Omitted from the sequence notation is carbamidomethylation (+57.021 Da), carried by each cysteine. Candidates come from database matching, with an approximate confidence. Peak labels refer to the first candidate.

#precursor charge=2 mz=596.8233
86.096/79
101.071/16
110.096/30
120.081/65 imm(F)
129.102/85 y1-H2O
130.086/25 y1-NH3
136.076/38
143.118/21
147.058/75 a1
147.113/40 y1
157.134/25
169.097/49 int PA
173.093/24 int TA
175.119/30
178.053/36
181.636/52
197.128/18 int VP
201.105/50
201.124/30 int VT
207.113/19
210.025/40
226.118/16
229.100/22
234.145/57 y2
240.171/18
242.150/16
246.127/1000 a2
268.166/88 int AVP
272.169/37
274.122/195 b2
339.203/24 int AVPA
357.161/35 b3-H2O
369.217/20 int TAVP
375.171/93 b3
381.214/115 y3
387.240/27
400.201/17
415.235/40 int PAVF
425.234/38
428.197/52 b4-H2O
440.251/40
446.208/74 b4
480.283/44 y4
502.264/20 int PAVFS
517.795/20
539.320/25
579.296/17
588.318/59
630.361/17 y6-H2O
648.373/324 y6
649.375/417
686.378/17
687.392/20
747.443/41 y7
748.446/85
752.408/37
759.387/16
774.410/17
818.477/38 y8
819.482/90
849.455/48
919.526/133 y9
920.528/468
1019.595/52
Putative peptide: (carb)-MVTAVPAVFSK 85%; alternatively another sequence or form 15%
Elemental formula: C54H89N13O15S | Theoretical neutral mass: 1191.6322 Da | Mass error: -0.1 ppm | Explained intensity: 58% | Cleavages seen: 8 of 10 | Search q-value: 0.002 | Protein match: Mitogen-activated protein kinase kinase kinase 1 (Map3k1, P53349) | Observed mass: 1191.632 Da

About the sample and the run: Species sampled: Mus musculus. The enzyme used for digestion was trypsin. Recorded with HCD fragmentation (instrument: Orbitrap Eclipse).